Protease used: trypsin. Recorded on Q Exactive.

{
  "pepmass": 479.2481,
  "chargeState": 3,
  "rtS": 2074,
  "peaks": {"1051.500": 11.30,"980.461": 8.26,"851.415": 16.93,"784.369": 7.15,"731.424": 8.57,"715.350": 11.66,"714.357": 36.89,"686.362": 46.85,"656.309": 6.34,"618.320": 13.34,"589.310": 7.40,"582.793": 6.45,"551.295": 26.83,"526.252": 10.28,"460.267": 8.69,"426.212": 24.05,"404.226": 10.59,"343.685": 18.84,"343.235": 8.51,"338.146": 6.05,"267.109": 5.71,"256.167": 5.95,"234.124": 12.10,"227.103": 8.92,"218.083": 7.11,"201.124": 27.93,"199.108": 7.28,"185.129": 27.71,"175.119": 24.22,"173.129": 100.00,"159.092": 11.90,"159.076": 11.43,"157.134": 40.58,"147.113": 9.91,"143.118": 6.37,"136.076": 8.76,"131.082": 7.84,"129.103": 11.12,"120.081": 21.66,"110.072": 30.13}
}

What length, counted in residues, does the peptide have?
Its length is 13 residues.

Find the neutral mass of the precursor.
Multiplying (m/z − 1.00728) by 3 gives a neutral mass of 1434.722 Da.

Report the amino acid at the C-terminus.
R (arginine).

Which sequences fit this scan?
SLALAEHYFGATR, probability 0.99

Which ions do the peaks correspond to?
175.12 y1 | 404.23 y4 | 551.30 y5 | 714.36 y6 | 851.42 y7 | 426.21 y7^2 | 980.46 y8 | 1051.50 y9 | 526.25 y9^2 | 582.79 y10^2 | 201.12 b2 | 173.13 a2 | 157.13 internal-LA-CO | 185.13 internal-LA | 256.17 internal-ALA | 267.11 internal-EH | 338.15 internal-AEH | 110.07 imm(H) | 120.08 imm(F) | 136.08 imm(Y)